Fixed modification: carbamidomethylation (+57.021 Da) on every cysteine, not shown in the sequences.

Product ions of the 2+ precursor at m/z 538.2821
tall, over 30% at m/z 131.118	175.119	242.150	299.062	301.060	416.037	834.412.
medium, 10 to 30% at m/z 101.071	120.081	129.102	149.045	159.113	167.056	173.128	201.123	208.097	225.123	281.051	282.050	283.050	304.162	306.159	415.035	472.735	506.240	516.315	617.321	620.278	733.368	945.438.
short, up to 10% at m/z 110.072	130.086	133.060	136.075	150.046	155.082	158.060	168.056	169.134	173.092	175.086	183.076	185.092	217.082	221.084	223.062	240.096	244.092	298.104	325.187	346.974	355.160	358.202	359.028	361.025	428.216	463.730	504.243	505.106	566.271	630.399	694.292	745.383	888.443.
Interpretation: LQTLNAEMR
Confidence: 99%
Calculated monoisotopic mass: 1074.5492 Da; Explained intensity: 32%
Annotation:
Q immonium 101.071
y1 175.119
b2-NH3 225.123
b2 242.150
y2 306.159
b3-H2O 325.187
internal-LNAE 428.216
y8-H2O^2 472.735
y4 506.240
y5 620.278
y6 733.368
y7 834.412
y8-NH3 945.438

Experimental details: Proteins were proteolysed with trypsin. Acquisition details: instrument Q Exactive HF, fragmentation HCD.